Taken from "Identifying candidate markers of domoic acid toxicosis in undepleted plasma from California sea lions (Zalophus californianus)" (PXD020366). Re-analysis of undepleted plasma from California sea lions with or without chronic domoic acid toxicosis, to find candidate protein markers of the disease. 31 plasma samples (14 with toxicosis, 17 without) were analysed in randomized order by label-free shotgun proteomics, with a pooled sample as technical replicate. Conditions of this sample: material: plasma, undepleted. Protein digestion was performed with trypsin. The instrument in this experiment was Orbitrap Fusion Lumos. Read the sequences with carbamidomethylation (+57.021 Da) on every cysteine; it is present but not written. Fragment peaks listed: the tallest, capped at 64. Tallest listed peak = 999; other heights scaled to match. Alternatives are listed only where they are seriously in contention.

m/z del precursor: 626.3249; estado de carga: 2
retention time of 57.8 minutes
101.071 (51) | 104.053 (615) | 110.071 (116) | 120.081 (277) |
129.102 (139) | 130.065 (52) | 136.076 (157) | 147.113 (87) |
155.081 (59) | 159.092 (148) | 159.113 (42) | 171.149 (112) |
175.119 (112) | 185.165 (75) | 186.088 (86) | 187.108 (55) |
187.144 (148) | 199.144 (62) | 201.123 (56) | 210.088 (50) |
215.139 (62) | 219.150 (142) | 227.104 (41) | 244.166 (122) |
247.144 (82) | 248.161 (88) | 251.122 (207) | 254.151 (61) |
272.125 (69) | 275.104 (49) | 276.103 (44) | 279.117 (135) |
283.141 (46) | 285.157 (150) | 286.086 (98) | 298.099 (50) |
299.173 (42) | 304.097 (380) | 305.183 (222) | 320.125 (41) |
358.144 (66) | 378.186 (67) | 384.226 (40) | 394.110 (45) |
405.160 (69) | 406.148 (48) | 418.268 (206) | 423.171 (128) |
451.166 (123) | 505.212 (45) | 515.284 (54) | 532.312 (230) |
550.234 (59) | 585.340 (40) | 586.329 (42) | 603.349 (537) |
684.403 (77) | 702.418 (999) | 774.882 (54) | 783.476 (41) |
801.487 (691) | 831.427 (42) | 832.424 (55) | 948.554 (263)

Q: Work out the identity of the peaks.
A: 147.113 (y1), 248.161 (y2), 305.183 (y3), 418.268 (y4), 532.312 (y5), 603.349 (y6), 702.418 (y7), 801.487 (y8), 948.554 (y9), 304.097 (b3), 451.166 (b4), 550.234 (b5), 129.102 (y1-H2O), 515.284 (y5-NH3), 585.340 (y6-H2O), 684.403 (y7-H2O), 783.476 (y8-H2O), 286.086 (b3-H2O), 276.103 (a3), 423.171 (a4), 171.149 (int. VV-CO), 186.088 (int. AN), 199.144 (int. VV), 219.150 (int. FV-CO), 247.144 (int. FV), 251.122 (int. MF-CO), 279.117 (int. MF), 285.157 (int. VAN), 299.173 (int. ANL), 378.186 (int. MFV), 384.226 (int. VVAN), 104.053 (Imm-M), 120.081 (Imm-F)

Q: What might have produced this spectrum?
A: {"GDMFVVANLGTK": "99%"}